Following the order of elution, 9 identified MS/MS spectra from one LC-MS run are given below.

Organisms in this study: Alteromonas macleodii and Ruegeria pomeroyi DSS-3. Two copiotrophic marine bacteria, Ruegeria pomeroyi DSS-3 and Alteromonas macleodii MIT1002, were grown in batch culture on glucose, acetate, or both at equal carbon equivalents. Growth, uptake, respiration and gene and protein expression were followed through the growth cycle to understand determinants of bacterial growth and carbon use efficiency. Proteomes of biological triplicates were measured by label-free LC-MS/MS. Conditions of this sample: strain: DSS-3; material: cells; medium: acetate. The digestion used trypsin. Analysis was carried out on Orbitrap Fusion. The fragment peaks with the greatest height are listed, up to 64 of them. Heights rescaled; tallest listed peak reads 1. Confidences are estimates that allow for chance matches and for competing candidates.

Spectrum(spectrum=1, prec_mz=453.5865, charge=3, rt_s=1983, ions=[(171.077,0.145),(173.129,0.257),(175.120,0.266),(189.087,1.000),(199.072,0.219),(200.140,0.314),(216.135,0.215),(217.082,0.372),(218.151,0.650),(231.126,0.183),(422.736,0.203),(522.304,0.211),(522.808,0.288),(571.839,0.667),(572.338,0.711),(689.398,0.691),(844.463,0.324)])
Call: DTVAKHDKFVAK [probable]
Monoisotopic mass: 1357.7354 Da
Precursor mass error: +1.7 ppm
Bonds covered: 4 of 11
From protein: thioredoxin-dependent peroxiredoxin (SPO2228, Q5LRA1)
Peak labels: 189.087 [a2+], 199.072 [b2-H2O+], 200.140 [y2-H2O+], 217.082 [b2+], 218.151 [y2+], 422.736 [y7++], 522.304 [y9++], 571.839 [y10++], 572.338 [y10++ isotope], 689.398 [y6-H2O+], 844.463 [y7+]

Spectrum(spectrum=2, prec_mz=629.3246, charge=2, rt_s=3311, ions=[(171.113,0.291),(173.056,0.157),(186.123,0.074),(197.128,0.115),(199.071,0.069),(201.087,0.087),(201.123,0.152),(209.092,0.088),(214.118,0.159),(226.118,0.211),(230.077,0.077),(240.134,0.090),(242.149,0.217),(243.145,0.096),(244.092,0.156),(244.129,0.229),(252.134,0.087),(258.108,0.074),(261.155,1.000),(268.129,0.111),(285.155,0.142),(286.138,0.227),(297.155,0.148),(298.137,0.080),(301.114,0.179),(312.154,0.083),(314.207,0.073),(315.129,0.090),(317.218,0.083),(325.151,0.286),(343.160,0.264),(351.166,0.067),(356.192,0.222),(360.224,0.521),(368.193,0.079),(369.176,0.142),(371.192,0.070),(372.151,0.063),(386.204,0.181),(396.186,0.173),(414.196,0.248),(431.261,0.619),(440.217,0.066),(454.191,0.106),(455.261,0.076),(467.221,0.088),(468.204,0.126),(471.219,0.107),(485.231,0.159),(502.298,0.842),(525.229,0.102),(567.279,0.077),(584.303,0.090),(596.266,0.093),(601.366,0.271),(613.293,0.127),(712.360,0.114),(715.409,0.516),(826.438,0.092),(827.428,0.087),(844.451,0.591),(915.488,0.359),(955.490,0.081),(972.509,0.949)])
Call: GDLGAENVAAVNK [secure]
Monoisotopic mass: 1256.6361 Da
Precursor mass error: -1.1 ppm
Bonds covered: 10 of 12
From protein: Formate--tetrahydrofolate ligase (fhs1, Q5LNV0)
Peak labels: 171.113 [int(LG)], 173.056 [b2+], 186.123 [int(NV-CO)], 201.087 [int(AE)], 214.118 [int(NV)], 242.149 [int(LGA)], 243.145 [y2-H2O+], 244.092 [int(EN)], 244.129 [y2-NH3+], 258.108 [int(GAE)], 261.155 [y2+], 268.129 [b3-H2O+], 285.155 [int(NVA)], 286.138 [b3+], 315.129 [int(AEN)], 325.151 [b4-H2O+], 343.160 [b4+], 356.192 [int(NVAA)], 360.224 [y3+], 371.192 [int(LGAE)], 372.151 [int(GAEN)], 386.204 [a5+], 396.186 [b5-H2O+], 414.196 [b5+], 431.261 [y4+], 502.298 [y5+], 525.229 [b6-H2O+], 601.366 [y6+], 715.409 [y7+], 826.438 [y8-H2O+], 827.428 [y8-NH3+], 844.451 [y8+], 915.488 [y9+], 955.490 [y10-NH3+], 972.509 [y10+]

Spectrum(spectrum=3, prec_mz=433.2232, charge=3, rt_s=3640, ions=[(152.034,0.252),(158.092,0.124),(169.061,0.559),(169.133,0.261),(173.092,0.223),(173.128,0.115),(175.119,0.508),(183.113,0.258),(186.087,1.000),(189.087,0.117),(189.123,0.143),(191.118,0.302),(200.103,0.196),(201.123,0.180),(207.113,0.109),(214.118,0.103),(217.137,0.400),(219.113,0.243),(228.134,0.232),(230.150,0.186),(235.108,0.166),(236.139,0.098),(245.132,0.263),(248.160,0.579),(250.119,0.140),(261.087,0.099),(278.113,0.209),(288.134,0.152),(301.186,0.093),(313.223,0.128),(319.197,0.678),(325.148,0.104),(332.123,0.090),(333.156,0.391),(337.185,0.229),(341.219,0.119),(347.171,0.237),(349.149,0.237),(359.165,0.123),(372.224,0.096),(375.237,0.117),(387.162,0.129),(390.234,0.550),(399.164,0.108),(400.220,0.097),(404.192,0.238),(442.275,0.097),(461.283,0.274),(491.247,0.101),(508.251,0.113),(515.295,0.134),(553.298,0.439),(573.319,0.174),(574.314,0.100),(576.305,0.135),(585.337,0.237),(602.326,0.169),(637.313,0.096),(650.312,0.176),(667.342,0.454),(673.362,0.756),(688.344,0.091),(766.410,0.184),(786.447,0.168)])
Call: GQFAQVNYAATK [secure]
Monoisotopic mass: 1296.6463 Da
Precursor mass error: +1.2 ppm
Bonds covered: 9 of 11
From protein: Acetoacetyl-CoA reductase (phbB, Q5LXA9)
Peak labels: 158.092 [a2+], 169.061 [b2-NH3+], 186.087 [b2+], 230.150 [y2-H2O+], 248.160 [y2+], 301.186 [y3-H2O+], 319.197 [y3+], 333.156 [b3+], 347.171 [int(QFA)], 349.149 [int(NYA)], 372.224 [y4-H2O+], 387.162 [b4-NH3+], 390.234 [y4+], 404.192 [b4+], 553.298 [y5+], 650.312 [y6-NH3+], 667.342 [y6+], 766.410 [y7+]

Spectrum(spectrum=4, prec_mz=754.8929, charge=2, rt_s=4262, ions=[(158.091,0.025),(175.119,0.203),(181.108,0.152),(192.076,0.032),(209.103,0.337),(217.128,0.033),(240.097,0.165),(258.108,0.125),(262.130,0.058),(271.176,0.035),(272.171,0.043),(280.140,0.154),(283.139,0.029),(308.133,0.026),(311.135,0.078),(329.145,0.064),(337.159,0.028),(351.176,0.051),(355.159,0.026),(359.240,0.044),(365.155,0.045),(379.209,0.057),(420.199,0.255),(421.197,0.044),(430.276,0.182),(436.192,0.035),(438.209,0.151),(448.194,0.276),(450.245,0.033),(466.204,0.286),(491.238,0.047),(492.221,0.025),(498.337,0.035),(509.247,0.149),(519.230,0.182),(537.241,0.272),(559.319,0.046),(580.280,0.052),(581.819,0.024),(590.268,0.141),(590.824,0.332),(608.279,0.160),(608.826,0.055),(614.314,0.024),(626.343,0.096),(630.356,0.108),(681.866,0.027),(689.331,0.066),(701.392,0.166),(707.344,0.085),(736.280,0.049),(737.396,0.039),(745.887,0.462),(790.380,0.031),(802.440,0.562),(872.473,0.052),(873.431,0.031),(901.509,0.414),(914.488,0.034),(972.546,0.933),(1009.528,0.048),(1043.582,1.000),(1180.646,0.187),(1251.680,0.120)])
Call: EQAHAAVTAAEAALR [secure]
Monoisotopic mass: 1507.7743 Da
Precursor mass error: -2.0 ppm
Bonds covered: 12 of 14
From protein: Efflux transporter, RND family, MFP subunit (SPO1497, Q5LTB7)
Peak labels: 158.091 [y1-NH3+], 175.119 [y1+], 181.108 [int(AH-CO)], 209.103 [int(AH)], 240.097 [b2-H2O+], 258.108 [b2+], 271.176 [y2-NH3+], 280.140 [int(AHA)], 311.135 [b3-H2O+], 329.145 [b3+], 337.159 [int(QAH)], 351.176 [int(AHAA)], 359.240 [y3+], 379.209 [int(HAAV)], 430.276 [y4+], 438.209 [a4+], 448.194 [b4-H2O+], 466.204 [b4+], 509.247 [a5+], 519.230 [b5-H2O+], 537.241 [b5+], 559.319 [y5+], 580.280 [a6+], 581.819 [y12-H2O++], 590.268 [b6-H2O+], 590.824 [y12++], 608.279 [b6+], 626.343 [y13++], 630.356 [y6+], 689.331 [b7-H2O+], 701.392 [y7+], 707.344 [b7+], 745.887 [p-H2O++], 790.380 [b8-H2O+], 802.440 [y8+], 901.509 [y9+], 972.546 [y10+], 1043.582 [y11+], 1180.646 [y12+], 1251.680 [y13+]

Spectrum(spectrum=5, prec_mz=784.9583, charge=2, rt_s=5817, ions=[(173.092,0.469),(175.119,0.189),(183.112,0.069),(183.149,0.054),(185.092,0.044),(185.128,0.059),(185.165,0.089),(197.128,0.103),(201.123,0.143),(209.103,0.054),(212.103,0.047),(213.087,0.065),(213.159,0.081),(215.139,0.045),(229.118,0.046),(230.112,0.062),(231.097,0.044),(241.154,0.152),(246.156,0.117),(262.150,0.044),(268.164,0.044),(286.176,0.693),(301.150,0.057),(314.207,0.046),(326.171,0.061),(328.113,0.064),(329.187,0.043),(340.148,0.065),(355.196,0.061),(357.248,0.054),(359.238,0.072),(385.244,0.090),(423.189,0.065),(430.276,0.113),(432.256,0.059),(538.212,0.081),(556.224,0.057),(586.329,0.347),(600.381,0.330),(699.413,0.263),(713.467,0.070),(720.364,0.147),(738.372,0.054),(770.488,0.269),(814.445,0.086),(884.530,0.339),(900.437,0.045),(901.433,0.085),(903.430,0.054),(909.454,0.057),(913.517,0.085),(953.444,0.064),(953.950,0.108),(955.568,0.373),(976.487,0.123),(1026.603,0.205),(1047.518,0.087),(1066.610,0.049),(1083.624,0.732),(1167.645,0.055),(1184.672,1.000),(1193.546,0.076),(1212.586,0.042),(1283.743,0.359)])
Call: TAIVTGAANGIGLAIAR [secure]
Monoisotopic mass: 1567.9046 Da
Precursor mass error: -1.6 ppm
Bonds covered: 14 of 16
From protein: 7-alpha-hydroxysteroid dehydrogenase, putative (SPO3654, Q5LMA9)
Peak labels: 173.092 [b2+], 175.119 [y1+], 183.112 [int(VT-H2O)], 185.128 [int(AI)], 185.165 [int(IV-CO)], 201.123 [int(VT)], 212.103 [int(TGA-H2O)], 213.159 [int(IV)], 230.112 [int(TGA)], 246.156 [y2+], 268.164 [b3-H2O+], 286.176 [b3+], 301.150 [int(TGAA)], 314.207 [int(IVT)], 357.248 [a4+], 359.238 [y3+], 385.244 [b4+], 430.276 [y4+], 600.381 [y6+], 713.467 [y7+], 770.488 [y8+], 884.530 [y9+], 955.568 [y10+], 1026.603 [y11+], 1083.624 [y12+], 1167.645 [y13-NH3+], 1184.672 [y13+], 1283.743 [y14+]
Further peaks fit a co-eluting peptide: AHLETVSPDDGALAGFADPNLSR [z=3] - 209.103 [b2+], 262.150 [y2+], 586.329 [y5+], 738.372 [b7+], 976.487 [y9+], 1047.518 [y10+], 1193.546 [b12+]

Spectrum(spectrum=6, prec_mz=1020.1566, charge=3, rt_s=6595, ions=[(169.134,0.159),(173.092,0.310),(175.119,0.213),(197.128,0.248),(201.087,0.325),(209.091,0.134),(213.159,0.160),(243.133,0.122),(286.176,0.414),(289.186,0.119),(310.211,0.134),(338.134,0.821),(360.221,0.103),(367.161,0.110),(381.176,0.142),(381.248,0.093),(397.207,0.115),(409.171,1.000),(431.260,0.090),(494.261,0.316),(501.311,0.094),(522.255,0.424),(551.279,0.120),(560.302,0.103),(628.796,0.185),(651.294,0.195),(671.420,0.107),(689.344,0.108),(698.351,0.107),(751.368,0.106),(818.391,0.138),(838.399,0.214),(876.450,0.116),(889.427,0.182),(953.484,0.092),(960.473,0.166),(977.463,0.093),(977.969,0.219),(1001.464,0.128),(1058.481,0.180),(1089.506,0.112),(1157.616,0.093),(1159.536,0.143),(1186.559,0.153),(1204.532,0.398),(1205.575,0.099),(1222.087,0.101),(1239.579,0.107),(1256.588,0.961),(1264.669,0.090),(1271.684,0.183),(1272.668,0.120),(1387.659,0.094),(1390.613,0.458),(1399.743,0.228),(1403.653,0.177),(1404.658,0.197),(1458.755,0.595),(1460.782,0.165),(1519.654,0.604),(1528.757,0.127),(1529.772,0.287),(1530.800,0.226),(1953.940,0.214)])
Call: TALMAEAMTGKPGPDLAFPTGYSGVYQER [probable]
Monoisotopic mass: 3057.4576 Da
Precursor mass error: -3.1 ppm
Bonds covered: 11 of 28
From protein: Nitroreductase family protein (SPO2991, Q5LP59)
Peak labels: 173.092 [b2+], 175.119 [y1+], 286.176 [b3+], 367.161 [int(PGPD)], 397.207 [int(PDLA)], 409.171 [int(TGYS)], 551.279 [int(PGPDLA)], 628.796 [y11++], 751.368 [y6+], 838.399 [y7+], 977.463 [y18++], 1001.464 [y8+], 1058.481 [y9+], 1159.536 [y10+], 1239.579 [y11-NH3+], 1256.588 [y11+], 1403.653 [y12+], 1404.658 [y12+ isotope], 1953.940 [y18+]

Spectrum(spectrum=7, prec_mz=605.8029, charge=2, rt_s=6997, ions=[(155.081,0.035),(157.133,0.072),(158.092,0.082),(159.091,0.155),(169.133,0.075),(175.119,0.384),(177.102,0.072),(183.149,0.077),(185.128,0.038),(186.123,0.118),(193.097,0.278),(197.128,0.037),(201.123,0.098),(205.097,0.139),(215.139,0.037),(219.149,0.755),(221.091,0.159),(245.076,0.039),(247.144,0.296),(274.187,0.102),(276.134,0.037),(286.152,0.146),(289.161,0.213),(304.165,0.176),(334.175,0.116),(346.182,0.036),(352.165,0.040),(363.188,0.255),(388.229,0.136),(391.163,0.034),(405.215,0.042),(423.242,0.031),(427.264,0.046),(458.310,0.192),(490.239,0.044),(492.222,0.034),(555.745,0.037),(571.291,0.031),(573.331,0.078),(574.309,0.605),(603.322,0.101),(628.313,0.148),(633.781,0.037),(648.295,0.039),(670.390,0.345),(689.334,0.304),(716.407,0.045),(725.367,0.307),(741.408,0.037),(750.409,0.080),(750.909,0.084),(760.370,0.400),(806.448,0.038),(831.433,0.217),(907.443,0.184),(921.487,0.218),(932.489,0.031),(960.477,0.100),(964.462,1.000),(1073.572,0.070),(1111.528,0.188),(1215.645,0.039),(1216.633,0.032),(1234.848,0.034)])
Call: VFGFADWVGGR [secure]
Monoisotopic mass: 1209.5931 Da
Precursor mass error: -1.5 ppm
Bonds covered: 9 of 10
From protein: Glucose-6-phosphate isomerase (pgi, Q5LRS9)
Peak labels: 158.092 [y1-NH3+], 159.091 [imm(W)], 175.119 [y1+], 177.102 [int(FG-CO)], 205.097 [int(FG)], 219.149 [a2+], 247.144 [b2+], 276.134 [int(GFA)], 286.152 [b3-H2O+], 289.161 [y3+], 304.165 [b3+], 352.165 [int(FGF)], 388.229 [y4+], 391.163 [int(GFAD)], 574.309 [y5+], 689.334 [y6+], 760.370 [y7+], 907.443 [y8+], 964.462 [y9+], 1111.528 [y10+]
Further peaks fit a co-eluting peptide: RFGELLDELAAGKVPVPGPQNGR [z=4] - 346.182 [y3+], 490.239 [b4+], 571.291 [y5+], 603.322 [b5+], 628.313 [y6+], 716.407 [b6+], 725.367 [y7+], 831.433 [b7+], 921.487 [y9+], 960.477 [b8+]

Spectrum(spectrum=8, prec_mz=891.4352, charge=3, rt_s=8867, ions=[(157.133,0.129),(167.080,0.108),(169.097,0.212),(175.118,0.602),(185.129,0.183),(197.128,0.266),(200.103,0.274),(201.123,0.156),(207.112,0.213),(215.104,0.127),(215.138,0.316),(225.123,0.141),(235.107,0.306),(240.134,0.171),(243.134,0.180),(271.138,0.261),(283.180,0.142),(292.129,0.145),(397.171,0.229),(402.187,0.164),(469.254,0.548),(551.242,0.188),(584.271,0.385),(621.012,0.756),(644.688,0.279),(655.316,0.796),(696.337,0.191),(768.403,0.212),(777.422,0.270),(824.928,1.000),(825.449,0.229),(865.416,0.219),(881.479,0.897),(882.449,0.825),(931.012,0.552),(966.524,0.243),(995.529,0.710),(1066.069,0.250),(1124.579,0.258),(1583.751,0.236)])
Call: ELDGATVC(cam)IQTGTTTELNLADFFR [probable]
Monoisotopic mass: 2671.2799 Da
Precursor mass error: +1.4 ppm
Bonds covered: 9 of 23
From protein: Glutamate/glutamine/aspartate/asparagine ABC transporter, periplasmic substrate-binding protein (SPO0519, Q5LW24)
Peak labels: 157.133 [int(LA-CO)], 175.118 [y1+], 185.129 [int(LA)], 201.123 [int(TV)], 215.138 [a2+], 225.123 [b2-H2O+], 243.134 [b2+], 397.171 [b4-H2O+], 469.254 [y3+], 584.271 [y4+], 655.316 [y5+], 768.403 [y6+], 865.416 [y7-NH3+], 882.449 [y7+], 995.529 [y8+], 1124.579 [y9+]

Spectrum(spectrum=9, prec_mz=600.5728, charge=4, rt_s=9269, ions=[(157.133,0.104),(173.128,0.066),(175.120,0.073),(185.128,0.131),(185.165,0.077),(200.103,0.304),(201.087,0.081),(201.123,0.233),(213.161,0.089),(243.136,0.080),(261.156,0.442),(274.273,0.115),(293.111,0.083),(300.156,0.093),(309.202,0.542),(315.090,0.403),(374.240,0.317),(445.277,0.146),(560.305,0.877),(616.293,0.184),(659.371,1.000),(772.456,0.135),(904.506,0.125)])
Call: AGALESIEAVAKDTAEALVDALGGK [probable]
Monoisotopic mass: 2398.2591 Da
Precursor mass error: +1.2 ppm
Bonds covered: 7 of 24
From protein: ATP synthase subunit b (atpF, Q5LNH1)
Peak labels: 157.133 [int(AL-CO)], 173.128 [int(SI-CO)], 185.128 [int(AL)], 185.165 [int(LV-CO)], 200.103 [b3+], 201.087 [int(EA)], 201.123 [int(SI)], 213.161 [int(LV)], 243.136 [int(LE)], 261.156 [y3+], 300.156 [int(EAV)], 374.240 [y4+], 445.277 [y5+], 560.305 [y6+], 659.371 [y7+], 772.456 [y8+]